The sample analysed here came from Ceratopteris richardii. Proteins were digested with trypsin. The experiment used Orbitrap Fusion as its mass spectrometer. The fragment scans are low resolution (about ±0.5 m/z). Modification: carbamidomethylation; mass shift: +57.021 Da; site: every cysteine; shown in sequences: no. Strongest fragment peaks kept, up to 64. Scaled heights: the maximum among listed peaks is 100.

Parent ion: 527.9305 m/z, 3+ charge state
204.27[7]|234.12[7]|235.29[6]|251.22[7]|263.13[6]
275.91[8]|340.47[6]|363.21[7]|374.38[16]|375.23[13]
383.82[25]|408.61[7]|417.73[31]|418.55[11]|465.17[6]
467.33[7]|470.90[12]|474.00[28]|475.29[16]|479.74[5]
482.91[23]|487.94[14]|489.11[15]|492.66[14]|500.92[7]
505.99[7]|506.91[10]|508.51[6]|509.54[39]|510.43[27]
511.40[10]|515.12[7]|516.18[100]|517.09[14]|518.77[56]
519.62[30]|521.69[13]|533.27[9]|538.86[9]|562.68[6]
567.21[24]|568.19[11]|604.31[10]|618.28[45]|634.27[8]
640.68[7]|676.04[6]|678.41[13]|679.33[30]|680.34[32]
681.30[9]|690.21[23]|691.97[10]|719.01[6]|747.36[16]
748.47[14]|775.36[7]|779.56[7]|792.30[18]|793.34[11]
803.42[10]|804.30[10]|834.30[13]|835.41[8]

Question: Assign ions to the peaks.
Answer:
y2+ 204.27
y5+ 489.11
y6+ 618.28
y7+ 747.36
y8+ 834.30
y8++ 417.73
b5+ 533.27
b6+ 634.27
b9++ 482.91
b13++ 690.21
y7++ or y4+ 374.38
b5-NH3+ or y10-H2O++ 516.18

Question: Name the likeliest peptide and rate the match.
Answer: KVTGFTNSEEDAVGK 0.99